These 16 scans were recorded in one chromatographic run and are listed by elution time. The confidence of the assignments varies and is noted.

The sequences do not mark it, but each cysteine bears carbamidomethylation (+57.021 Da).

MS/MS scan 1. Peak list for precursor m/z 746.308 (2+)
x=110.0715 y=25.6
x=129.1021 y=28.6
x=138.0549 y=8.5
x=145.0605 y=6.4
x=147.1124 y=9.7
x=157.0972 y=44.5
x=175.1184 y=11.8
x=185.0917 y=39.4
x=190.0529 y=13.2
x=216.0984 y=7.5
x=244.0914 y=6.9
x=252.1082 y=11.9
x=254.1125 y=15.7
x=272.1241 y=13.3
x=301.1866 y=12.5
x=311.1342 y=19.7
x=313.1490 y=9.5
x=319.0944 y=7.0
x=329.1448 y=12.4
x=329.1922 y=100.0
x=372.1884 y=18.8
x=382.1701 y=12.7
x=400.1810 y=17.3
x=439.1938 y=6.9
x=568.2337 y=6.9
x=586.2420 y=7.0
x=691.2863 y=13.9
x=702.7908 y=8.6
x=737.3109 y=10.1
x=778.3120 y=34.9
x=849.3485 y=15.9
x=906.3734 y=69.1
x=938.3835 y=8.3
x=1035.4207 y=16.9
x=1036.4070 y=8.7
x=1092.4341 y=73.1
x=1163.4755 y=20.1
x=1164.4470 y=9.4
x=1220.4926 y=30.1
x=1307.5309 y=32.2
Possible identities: {"SPSGAGEGASCSDGPR": 0.99}
Share of listed intensity explained: 81%
Species: Homo sapiens
Peak annotations: 175.1184 [y1+], 329.1922 [y3+], 691.2863 [y6+], 778.3120 [y7+], 849.3485 [y8+], 906.3734 [y9+], 1035.4207 [y10+], 1092.4341 [y11+], 1163.4755 [y12+], 1220.4926 [y13+], 1307.5309 [y14+], 702.7908 [y15++], 185.0917 [b2+], 272.1241 [b3+], 329.1448 [b4+], 400.1810 [b5+], 586.2420 [b7+], 254.1125 [b3-H2O+], 311.1342 [b4-H2O+], 382.1701 [b5-H2O+], 439.1938 [b6-H2O+], 568.2337 [b7-H2O+], 157.0972 [a2+], 372.1884 [a5+], 145.0605 [internal SG], 216.0984 [internal SGA], 244.0914 [internal GEG], 313.1490 [internal PSGA]

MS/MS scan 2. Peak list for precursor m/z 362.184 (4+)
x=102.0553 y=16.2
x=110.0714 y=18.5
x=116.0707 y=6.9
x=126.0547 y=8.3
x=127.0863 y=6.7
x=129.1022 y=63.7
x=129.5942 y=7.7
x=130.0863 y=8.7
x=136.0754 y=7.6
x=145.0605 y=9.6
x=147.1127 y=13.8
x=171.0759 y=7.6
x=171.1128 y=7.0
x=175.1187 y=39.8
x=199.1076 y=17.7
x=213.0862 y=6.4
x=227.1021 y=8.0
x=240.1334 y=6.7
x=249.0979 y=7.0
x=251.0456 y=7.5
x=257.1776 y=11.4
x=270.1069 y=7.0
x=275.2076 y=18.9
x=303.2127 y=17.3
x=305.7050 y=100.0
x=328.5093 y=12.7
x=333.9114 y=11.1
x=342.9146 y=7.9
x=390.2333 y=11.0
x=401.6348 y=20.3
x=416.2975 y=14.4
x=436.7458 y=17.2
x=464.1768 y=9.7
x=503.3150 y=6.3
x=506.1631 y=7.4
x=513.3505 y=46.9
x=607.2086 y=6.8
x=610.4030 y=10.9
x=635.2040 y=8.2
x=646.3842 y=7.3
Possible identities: {"NPENHEDPPLKR": 0.90}
Share of listed intensity explained: 49%
Species: Homo sapiens
Peak annotations: 175.1187 [y1+], 303.2127 [y2+], 416.2975 [y3+], 513.3505 [y4+], 257.1776 [y4++], 610.4030 [y5+], 305.7050 [y5++], 199.1076 [internal PE-CO], 213.0862 [internal DP], 227.1021 [internal PE], 102.0553 [imm. E], 110.0714 [imm. H]

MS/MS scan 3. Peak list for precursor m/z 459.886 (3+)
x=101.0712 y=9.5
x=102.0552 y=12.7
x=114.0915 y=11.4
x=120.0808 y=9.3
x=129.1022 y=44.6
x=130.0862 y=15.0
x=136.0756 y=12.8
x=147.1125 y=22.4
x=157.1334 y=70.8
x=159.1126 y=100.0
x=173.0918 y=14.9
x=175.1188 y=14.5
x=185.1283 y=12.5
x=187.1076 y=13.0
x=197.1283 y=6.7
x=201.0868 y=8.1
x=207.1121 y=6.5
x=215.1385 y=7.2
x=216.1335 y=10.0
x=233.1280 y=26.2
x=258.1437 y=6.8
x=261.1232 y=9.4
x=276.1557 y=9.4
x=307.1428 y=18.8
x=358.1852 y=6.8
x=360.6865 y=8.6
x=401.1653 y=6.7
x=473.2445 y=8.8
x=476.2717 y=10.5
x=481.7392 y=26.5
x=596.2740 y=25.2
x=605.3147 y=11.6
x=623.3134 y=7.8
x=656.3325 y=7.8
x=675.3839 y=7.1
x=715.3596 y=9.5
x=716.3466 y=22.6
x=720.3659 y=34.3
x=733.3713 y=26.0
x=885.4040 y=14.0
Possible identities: {"SVNDLRQEECK": 0.90}
Share of listed intensity explained: 41%
Species: Homo sapiens
Peak annotations: 147.1125 [y1+], 307.1428 [y2+], 481.7392 [y7++], 596.2740 [y9++], 187.1076 [b2+], 129.1022 [y1-H2O+], 130.0862 [y1-NH3+], 159.1126 [a2+], 101.0712 [imm. Q], 102.0552 [imm. E]

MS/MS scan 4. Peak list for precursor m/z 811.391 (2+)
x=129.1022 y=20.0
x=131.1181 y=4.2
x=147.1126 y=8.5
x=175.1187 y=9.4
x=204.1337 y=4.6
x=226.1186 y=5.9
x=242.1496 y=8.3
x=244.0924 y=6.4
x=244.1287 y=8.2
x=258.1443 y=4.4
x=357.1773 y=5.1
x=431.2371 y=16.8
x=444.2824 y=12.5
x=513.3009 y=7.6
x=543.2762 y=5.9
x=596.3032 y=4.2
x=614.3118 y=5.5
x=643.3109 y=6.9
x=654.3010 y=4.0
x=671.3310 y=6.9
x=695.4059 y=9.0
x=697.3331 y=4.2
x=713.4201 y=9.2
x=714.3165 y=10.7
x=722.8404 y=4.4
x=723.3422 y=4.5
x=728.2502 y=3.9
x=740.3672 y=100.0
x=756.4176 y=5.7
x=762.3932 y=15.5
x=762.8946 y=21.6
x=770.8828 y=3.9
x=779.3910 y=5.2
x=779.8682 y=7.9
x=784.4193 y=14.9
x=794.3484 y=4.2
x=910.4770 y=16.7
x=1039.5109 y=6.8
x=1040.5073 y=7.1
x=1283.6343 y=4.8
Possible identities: {"LTNELKEEQEM[+15.9949]NK": 0.80, "anything else": 0.20}
Peak annotations: 147.1126 [y1+], 794.3484 [y6+], 543.2762 [b9++], 129.1022 [y1-H2O+], 244.1287 [y2-NH3+], 779.3910 [precursor-CH4SO++]

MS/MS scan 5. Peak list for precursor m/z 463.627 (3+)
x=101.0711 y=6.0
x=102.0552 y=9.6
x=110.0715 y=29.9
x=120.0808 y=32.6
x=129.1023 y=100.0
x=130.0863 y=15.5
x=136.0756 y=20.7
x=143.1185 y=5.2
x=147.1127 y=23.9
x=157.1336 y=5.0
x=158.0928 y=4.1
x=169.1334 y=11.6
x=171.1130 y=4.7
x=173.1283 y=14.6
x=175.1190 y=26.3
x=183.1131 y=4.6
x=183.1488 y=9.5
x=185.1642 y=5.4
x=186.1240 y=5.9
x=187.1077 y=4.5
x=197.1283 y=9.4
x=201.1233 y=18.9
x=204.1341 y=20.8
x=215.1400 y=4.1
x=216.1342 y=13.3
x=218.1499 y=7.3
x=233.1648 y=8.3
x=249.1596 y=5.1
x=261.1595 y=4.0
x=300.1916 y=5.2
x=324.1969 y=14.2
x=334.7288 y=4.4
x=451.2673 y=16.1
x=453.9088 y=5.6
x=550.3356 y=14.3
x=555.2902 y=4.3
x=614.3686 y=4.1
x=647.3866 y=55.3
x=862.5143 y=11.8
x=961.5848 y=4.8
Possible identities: {"KVSIVSKPVLYR": 0.99}
Share of listed intensity explained: 30%
Species: Homo sapiens
Peak annotations: 175.1190 [y1+], 451.2673 [y3+], 550.3356 [y4+], 647.3866 [y5+], 324.1969 [y5++], 862.5143 [y7+], 961.5848 [y8+], 158.0928 [y1-NH3+], 300.1916 [internal VSI], 136.0756 [imm. Y]

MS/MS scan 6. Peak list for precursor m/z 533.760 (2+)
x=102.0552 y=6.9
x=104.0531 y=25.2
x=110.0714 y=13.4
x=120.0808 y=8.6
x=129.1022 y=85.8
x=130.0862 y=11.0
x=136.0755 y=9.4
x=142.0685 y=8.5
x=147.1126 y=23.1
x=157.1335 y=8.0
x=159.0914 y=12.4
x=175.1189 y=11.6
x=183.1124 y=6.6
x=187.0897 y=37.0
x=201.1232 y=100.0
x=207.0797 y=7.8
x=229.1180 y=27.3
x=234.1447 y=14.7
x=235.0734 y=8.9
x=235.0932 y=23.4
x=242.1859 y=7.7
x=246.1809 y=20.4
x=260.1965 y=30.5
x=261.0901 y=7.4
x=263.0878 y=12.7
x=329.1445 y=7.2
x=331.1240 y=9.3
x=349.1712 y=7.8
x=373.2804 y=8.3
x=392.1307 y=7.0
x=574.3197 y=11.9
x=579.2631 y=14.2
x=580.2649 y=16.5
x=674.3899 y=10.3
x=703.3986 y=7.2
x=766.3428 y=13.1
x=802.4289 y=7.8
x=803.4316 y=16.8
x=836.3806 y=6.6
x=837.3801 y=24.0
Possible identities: {"M[+15.9949]SESQDIKL": 0.90}
Share of listed intensity explained: 15%
Species: Homo sapiens
Peak annotations: 260.1965 [y2+], 373.2804 [y3+], 703.3986 [y6+], 235.0734 [b2+], 242.1859 [y2-H2O+], 207.0797 [a2+], 102.0552 [imm. E], 104.0531 [imm. M]

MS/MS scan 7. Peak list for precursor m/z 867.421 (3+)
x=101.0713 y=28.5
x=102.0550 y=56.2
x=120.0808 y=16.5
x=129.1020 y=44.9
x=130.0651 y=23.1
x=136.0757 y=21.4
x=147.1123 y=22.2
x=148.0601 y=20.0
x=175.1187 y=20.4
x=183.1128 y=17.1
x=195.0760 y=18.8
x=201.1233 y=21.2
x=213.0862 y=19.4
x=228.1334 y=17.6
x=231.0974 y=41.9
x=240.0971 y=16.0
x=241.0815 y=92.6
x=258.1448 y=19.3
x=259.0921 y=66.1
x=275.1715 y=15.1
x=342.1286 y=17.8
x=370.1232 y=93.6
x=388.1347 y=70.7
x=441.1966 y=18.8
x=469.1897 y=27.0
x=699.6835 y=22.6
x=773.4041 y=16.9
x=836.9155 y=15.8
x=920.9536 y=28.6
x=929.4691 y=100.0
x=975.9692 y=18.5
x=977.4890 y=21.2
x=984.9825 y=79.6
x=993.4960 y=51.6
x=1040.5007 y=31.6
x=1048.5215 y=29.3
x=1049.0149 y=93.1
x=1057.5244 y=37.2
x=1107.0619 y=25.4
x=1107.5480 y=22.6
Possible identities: {"EEEVQQGQQDLEKEREELQQK": 0.90}
Share of listed intensity explained: 73%
Species: Homo sapiens
Peak annotations: 147.1123 [y1+], 275.1715 [y2+], 929.4691 [y15++], 993.4960 [y16++], 1057.5244 [y17++], 1107.0619 [y18++], 259.0921 [b2+], 388.1347 [b3+], 129.1020 [y1-H2O+], 258.1448 [y2-NH3+], 920.9536 [y15-NH3++], 984.9825 [y16-NH3++], 1048.5215 [y17-H2O++], 1049.0149 [y17-NH3++], 241.0815 [b2-H2O+], 370.1232 [b3-H2O+], 469.1897 [b4-H2O+], 102.0550 [a1+], 231.0974 [a2+], 228.1334 [internal VQ], 101.0713 [imm. Q]

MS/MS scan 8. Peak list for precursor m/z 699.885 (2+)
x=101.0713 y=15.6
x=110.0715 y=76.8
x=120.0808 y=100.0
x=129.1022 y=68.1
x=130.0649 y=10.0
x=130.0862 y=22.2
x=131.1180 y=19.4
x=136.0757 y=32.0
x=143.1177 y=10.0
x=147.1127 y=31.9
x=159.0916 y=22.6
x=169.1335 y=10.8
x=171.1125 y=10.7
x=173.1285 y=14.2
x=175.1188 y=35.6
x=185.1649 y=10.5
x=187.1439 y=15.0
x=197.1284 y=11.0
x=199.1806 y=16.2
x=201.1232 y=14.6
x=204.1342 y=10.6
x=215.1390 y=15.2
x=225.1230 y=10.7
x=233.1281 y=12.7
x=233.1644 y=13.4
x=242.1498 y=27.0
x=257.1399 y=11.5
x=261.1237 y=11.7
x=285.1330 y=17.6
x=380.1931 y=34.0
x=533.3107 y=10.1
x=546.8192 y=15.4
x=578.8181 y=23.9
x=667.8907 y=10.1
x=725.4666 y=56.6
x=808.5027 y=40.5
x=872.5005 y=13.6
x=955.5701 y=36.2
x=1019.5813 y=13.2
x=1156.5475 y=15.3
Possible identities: {"IEHFM[+15.9949]PLLVQR": 0.99}
Share of listed intensity explained: 53%
Species: Homo sapiens
Peak annotations: 175.1188 [y1+], 725.4666 [y6+], 872.5005 [y7+], 578.8181 [y9++], 380.1931 [b3+], 808.5027 [y7-CH4SO+], 955.5701 [y8-CH4SO+], 546.8192 [y9-CH4SO++], 225.1230 [b2-H2O+], 215.1390 [a2+], 257.1399 [internal HF-CO], 285.1330 [internal HF], 101.0713 [imm. Q], 110.0715 [imm. H], 120.0808 [imm. F]

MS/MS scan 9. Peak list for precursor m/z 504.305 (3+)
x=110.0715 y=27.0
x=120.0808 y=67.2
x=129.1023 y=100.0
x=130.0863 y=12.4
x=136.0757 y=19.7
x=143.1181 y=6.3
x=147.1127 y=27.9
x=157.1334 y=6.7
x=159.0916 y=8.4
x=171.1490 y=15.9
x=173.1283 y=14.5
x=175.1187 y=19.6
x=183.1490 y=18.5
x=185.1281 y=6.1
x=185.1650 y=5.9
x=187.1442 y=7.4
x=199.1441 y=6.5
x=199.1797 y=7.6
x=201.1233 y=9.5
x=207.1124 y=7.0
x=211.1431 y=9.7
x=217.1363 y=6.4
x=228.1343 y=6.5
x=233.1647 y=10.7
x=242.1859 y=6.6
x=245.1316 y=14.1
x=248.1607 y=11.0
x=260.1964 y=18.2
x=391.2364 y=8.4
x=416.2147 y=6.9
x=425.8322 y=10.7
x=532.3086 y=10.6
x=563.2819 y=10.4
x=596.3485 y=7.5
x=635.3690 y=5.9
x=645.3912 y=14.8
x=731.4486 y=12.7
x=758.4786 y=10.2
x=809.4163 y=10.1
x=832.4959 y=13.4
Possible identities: {"IKPLGPM[+15.9949]LLNGLTK": 0.90}
Share of listed intensity explained: 35%
Species: Homo sapiens
Peak annotations: 147.1127 [y1+], 248.1607 [y2+], 532.3086 [y5+], 645.3912 [y6+], 758.4786 [y7+], 635.3690 [y12++], 242.1859 [b2+], 129.1023 [y1-H2O+], 130.0863 [y1-NH3+], 201.1233 [y4-NH3++]

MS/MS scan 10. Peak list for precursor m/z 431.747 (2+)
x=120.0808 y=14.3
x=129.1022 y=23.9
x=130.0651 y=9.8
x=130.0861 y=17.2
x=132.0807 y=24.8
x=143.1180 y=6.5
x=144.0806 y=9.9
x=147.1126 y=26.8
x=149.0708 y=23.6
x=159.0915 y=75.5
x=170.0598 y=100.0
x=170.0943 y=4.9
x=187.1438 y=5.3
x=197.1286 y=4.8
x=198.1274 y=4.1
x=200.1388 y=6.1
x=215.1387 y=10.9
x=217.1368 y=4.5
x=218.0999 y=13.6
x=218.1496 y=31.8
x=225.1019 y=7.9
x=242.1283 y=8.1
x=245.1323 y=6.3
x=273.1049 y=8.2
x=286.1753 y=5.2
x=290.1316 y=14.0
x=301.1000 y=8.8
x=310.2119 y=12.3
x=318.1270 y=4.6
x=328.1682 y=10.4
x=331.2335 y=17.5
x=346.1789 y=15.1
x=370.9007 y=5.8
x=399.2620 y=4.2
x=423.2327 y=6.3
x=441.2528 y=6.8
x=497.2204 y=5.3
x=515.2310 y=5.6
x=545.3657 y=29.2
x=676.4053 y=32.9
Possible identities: {"WMLTLAK": 0.99}
Share of listed intensity explained: 56%
Species: Homo sapiens
Peak annotations: 147.1126 [y1+], 218.1496 [y2+], 331.2335 [y3+], 545.3657 [y5+], 676.4053 [y6+], 318.1270 [b2+], 129.1022 [y1-H2O+], 130.0861 [y1-NH3+], 200.1388 [y2-H2O+], 290.1316 [a2+], 423.2327 [precursor-NH3++], 187.1438 [internal LT-CO], 197.1286 [internal LT-H2O], 215.1387 [internal LT], 217.1368 [internal ML-CO], 245.1323 [internal ML], 286.1753 [internal TLA], 328.1682 [internal MLT-H2O], 346.1789 [internal MLT], 399.2620 [internal LTLA], 159.0915 [imm. W]

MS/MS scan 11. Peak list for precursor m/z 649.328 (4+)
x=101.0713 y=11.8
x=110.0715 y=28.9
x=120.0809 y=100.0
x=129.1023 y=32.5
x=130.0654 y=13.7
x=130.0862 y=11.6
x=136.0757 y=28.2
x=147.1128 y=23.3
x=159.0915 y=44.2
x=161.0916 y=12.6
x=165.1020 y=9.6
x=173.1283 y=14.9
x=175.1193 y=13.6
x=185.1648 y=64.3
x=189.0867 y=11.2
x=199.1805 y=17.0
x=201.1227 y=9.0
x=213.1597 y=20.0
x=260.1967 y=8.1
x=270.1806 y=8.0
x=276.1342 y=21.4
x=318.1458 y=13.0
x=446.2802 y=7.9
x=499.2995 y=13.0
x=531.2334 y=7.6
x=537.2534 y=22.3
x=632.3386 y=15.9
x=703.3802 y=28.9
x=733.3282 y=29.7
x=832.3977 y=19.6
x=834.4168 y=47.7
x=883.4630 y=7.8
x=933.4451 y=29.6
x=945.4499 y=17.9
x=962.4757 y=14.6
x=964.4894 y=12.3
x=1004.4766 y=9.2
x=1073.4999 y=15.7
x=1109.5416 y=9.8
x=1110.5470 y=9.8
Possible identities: {"IVGAPM[+15.9949]HDLLLWNNATVTTCHSK": 0.90}
Share of listed intensity explained: 39%
Species: Homo sapiens
Peak annotations: 147.1128 [y1+], 531.2334 [y4+], 733.3282 [y6+], 832.3977 [y7+], 933.4451 [y8+], 1004.4766 [y9+], 213.1597 [b2+], 270.1806 [b3+], 129.1023 [y1-H2O+], 130.0862 [y1-NH3+], 185.1648 [a2+], 110.0715 [imm. H], 159.0915 [imm. W]

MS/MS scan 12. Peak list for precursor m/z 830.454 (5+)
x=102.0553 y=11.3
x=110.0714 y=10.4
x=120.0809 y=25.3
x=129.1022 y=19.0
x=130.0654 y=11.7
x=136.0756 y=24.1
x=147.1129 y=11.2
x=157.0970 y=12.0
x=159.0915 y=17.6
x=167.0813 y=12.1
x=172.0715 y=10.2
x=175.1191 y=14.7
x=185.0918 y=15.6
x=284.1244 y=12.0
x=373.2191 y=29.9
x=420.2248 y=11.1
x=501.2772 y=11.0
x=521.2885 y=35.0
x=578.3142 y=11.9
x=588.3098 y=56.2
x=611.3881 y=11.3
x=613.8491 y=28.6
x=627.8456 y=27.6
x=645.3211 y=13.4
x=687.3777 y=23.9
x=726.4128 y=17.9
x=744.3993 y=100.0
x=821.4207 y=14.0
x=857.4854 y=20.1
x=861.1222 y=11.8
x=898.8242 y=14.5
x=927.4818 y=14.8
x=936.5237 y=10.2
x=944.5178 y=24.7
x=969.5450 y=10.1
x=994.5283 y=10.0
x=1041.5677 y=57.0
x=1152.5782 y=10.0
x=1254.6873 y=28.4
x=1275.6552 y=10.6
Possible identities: {"RLIEVDKDWVPDAAGTSLYVRPVLIGNEPSLGVSQPTR": 0.90}
Share of listed intensity explained: 81%
Species: Homo sapiens
Peak annotations: 175.1191 [y1+], 373.2191 [y3+], 501.2772 [y4+], 588.3098 [y5+], 687.3777 [y6+], 744.3993 [y7+], 857.4854 [y8+], 944.5178 [y9+], 1041.5677 [y10+], 521.2885 [y10++], 611.3881 [b5+], 726.4128 [b6+], 969.5450 [b8+], 578.3142 [b9++], 1254.6873 [b10+], 627.8456 [b10++], 927.4818 [b17++], 861.1222 [b23+++], 898.8242 [b24+++], 936.5237 [b25+++], 129.1022 [internal GV-CO], 157.0970 [internal GV], 167.0813 [internal PS-H2O], 172.0715 [internal GN], 185.0918 [internal PS], 284.1244 [internal PDA], 102.0553 [imm. E], 136.0756 [imm. Y], 159.0915 [imm. W]

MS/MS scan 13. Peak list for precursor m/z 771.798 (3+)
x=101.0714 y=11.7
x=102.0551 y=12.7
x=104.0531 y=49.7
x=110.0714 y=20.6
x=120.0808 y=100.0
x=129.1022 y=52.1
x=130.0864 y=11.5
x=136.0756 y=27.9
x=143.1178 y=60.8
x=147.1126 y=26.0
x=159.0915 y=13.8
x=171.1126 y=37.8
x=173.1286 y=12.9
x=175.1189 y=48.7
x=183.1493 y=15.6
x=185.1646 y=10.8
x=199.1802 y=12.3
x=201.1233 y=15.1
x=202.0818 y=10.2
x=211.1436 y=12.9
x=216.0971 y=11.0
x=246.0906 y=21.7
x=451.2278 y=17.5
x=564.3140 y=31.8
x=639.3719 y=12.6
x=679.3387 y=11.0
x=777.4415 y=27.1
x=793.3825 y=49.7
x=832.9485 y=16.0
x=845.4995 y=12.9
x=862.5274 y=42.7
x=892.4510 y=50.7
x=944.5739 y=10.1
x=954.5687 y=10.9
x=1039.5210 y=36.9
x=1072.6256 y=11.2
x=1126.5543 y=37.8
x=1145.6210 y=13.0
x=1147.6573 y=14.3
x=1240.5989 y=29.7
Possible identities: {"KLAQTLGLEVLGDIPLHLNIR": 0.60, "anything else": 0.40}
Peak annotations: 175.1189 [y1+], 862.5274 [y7+], 1147.6573 [y10+], 954.5687 [b9+], 845.4995 [y7-NH3+], 1072.6256 [y9-H2O+], 101.0714 [imm. Q], 102.0551 [imm. E], 110.0714 [imm. H]

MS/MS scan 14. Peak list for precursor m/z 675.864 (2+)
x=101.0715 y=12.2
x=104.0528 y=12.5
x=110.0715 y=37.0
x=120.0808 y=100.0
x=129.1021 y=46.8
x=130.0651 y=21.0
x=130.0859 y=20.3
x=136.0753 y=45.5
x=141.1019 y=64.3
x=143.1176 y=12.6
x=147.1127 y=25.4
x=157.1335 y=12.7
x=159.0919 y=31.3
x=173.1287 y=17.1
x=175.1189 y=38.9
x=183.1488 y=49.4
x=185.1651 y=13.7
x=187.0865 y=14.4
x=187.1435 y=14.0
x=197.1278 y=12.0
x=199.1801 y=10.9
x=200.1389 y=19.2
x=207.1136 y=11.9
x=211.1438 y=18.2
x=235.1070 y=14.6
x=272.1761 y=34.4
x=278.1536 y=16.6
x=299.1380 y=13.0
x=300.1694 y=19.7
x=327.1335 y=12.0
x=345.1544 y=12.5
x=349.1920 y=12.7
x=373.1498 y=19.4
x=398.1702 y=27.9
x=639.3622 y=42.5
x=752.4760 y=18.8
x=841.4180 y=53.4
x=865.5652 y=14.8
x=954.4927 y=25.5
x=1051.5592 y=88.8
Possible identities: {"IWPLSDFGFLR": 0.99}
Share of listed intensity explained: 40%
Species: Homo sapiens
Peak annotations: 175.1189 [y1+], 639.3622 [y5+], 841.4180 [y7+], 954.4927 [y8+], 1051.5592 [y9+], 300.1694 [b2+], 272.1761 [a2+], 120.0808 [imm. F], 159.0919 [imm. W]

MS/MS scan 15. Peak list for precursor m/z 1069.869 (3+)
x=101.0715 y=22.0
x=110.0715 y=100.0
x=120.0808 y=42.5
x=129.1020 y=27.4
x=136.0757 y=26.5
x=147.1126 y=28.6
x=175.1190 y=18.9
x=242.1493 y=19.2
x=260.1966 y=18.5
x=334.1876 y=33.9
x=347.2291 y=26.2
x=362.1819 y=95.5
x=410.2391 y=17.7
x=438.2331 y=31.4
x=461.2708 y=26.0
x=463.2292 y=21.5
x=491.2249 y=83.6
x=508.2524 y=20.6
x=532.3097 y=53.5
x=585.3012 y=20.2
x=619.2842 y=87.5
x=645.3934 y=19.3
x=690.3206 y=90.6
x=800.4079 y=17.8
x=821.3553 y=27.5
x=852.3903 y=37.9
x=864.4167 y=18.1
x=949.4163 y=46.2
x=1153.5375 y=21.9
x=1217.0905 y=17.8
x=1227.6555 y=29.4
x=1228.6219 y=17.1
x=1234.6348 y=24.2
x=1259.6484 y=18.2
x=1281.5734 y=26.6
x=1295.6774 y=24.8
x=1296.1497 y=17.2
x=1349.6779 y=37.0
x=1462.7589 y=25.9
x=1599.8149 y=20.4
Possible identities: {"[-17.0265]-QLHEQAMQFGQLLTHLDTTQQMIANSLK": 0.99}
Share of listed intensity explained: 79%
Species: Homo sapiens
Peak annotations: 147.1126 [y1+], 260.1966 [y2+], 347.2291 [y3+], 461.2708 [y4+], 532.3097 [y5+], 645.3934 [y6+], 1234.6348 [y11+], 1349.6779 [y12+], 1462.7589 [y13+], 1599.8149 [y14+], 800.4079 [y14++], 1259.6484 [y22++], 362.1819 [b3+], 491.2249 [b4+], 619.2842 [b5+], 690.3206 [b6+], 821.3553 [b7+], 949.4163 [b8+], 1281.5734 [b11+], 129.1020 [y1-H2O+], 864.4167 [b15-H2O++], 334.1876 [a3+], 463.2292 [a4+], 242.1493 [internal QL], 508.2524 [internal LHEQ], 101.0715 [imm. Q], 110.0715 [imm. H], 120.0808 [imm. F]

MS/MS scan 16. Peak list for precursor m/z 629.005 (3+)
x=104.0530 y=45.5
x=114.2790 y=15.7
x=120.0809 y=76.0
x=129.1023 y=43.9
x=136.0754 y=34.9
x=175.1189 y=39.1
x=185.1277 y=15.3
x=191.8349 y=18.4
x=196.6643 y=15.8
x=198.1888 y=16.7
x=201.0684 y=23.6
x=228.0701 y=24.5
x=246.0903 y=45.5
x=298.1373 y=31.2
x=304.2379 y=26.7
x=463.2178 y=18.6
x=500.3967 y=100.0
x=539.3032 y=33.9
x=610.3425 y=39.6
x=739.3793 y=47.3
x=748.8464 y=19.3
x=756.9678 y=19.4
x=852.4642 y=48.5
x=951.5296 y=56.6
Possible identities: {"MNIDSIFIVLEAGIGHR": 0.90}
Share of listed intensity explained: 53%
Species: Homo sapiens
Peak annotations: 175.1189 [y1+], 539.3032 [y5+], 610.3425 [y6+], 739.3793 [y7+], 852.4642 [y8+], 951.5296 [y9+], 246.0903 [b2+], 463.2178 [internal DSIF], 104.0530 [imm. M], 120.0809 [imm. F]

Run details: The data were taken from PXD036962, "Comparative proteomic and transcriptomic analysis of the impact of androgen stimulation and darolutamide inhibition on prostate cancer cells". Biological source: Homo sapiens. Sample details: strain: VCaP; material: prostate cancer cell line. enzyme=trypsin. The fragmentation method was HCD, and the measurements were made on Q Exactive Plus.